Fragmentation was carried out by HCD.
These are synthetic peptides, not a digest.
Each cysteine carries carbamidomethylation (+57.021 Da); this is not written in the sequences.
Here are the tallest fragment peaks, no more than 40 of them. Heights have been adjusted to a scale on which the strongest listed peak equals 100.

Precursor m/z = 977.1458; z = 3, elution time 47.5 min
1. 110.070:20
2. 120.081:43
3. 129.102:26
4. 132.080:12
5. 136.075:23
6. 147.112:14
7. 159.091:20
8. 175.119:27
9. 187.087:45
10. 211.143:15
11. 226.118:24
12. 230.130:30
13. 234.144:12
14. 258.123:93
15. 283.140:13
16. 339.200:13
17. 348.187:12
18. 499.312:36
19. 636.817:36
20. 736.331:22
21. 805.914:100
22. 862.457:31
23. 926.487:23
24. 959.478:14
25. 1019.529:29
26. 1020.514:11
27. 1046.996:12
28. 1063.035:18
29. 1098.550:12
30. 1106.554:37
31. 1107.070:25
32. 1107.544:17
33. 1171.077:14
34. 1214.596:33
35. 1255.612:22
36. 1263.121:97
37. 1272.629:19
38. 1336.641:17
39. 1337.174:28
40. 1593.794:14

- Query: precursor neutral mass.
  It is 2928.416 Da, since (m/z − 1.00728) × 3 gives that value.

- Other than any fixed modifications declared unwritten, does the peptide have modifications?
  No, none.

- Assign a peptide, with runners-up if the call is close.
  {"AWFPSESSWQLPQLPAGSTSGSEPRAR": "99%"}

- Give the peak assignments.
  y16(2+) = 805.914, y24(2+) = 1263.121, b2 = 258.123, imm(F) = 120.081, y21(2+) = 1106.554, y13(2+) = 636.817, y4 = 499.312, y23(2+) = 1214.596, y17(2+) = 862.457, a2 = 230.130, y19(2+) = 1019.529, y1 = 175.119, int PQ = 226.118, y18(2+) = 926.487, y13-NH3 = 1255.612, imm(W) = 159.091, y13 = 1272.629, y20(2+) = 1063.035, int LP = 211.143, y22(2+) = 1171.077, y16-NH3 = 1593.794, int QLP = 339.200

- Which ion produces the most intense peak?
  It is y16(2+) at m/z 805.914: the last 16 residues (PQLPAGSTSGSEPRAR), charge 2+.

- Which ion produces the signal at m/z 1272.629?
  m/z 1272.629 is identified as y13, representing the last 13 residues (PAGSTSGSEPRAR), charge 1+.

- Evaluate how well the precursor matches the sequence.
  theoretical_mz=977.1458; error=0.0 ppm.